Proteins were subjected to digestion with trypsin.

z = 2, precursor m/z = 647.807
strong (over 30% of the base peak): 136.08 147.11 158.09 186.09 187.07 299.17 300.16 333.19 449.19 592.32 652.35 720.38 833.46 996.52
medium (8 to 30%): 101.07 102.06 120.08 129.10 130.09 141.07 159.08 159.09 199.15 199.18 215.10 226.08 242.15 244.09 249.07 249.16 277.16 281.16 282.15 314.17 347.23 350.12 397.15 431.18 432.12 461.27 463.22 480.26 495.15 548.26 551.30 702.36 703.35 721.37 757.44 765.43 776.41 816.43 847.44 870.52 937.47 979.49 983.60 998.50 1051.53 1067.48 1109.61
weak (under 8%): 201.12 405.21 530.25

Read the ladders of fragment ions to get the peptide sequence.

The precursor's neutral mass is 1293.599 Da, given m/z 647.807 and charge 2+.

y ladder, read from the C-terminal end, beginning with water plus a proton (19.018):
y1 147.11: +128.09 = K
y2 333.19: +186.08 = W
y3 480.26: +147.07 = F
y4 551.30: +71.04 = A
y5 652.35: +101.05 = T
y6 765.43: +113.08 = L/I
y8 937.47: +172.04 = possibly D + G
y9 1051.53: +114.06 = N
Interval from the last y ion to the full peptide (MH+): 243.08 = possibly D + Q, or E + N

Together the steps give [243.08 Da]N[172.04 Da]LTAFWK, with each open stretch written as its mass. Mass does not tell L from I, so L stands for either.

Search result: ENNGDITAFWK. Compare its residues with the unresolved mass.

243.08 Da is EN, whose residues add up to 243.086.
172.04 Da is GD, whose residues add up to 172.048.
The peptide's calculated mass is 1293.599 Da.

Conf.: 99%
Marked peaks:
147.11 y1 +K
333.19 y2 +W
480.26 y3 +F
551.30 y4 +A
652.35 y5 +T
765.43 y6 +I
937.47 y8 +GD
1051.53 y9 +N
244.09 b2 +EN
129.10 y1-H2O
130.09 y1-NH3
226.08 b2-H2O
397.15 b4-H2O
102.06 a1
120.08 imm(F)
159.09 imm(W)